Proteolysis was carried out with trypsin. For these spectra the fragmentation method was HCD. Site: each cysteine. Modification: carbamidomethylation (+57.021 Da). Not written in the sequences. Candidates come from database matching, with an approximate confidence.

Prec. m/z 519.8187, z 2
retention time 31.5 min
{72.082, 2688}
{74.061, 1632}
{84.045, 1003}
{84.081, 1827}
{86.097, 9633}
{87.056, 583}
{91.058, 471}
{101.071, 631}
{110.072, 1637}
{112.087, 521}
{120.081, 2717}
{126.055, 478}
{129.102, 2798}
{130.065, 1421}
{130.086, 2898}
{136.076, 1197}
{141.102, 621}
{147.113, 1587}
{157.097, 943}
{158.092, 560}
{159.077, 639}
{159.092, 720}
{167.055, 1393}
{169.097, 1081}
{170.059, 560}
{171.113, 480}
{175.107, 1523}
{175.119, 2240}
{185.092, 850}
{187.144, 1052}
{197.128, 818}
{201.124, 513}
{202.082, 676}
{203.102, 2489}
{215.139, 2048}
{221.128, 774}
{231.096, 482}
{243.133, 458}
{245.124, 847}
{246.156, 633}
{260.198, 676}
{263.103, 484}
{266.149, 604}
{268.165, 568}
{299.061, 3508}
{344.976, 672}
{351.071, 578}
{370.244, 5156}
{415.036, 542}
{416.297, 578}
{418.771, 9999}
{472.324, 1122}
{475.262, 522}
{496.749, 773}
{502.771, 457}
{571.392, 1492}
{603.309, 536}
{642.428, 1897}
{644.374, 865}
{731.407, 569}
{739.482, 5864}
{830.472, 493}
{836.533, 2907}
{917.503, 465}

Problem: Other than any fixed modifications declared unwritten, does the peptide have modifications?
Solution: No.

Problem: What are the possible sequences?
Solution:
  TTPPAVLLAR, probability 0.99

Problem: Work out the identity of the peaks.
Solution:
V immonium 72.08
a1 74.06
L/I immonium 86.10
R-NH3 immonium 112.09
PA-CO internal 141.10
y1-NH3 158.09
PA internal 169.10
AV internal 171.11
a2 175.11
y1 175.12
b2-H2O 185.09
b2 203.10
y2 246.16
PPA internal 266.15
PAV internal 268.17
y7(2+) 370.24
y8(2+) 418.77
y4 472.32
y5 571.39
y6 642.43
y7 739.48
y8 836.53

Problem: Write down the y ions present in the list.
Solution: y1, y2, y4, y5, y6, y7 and y8.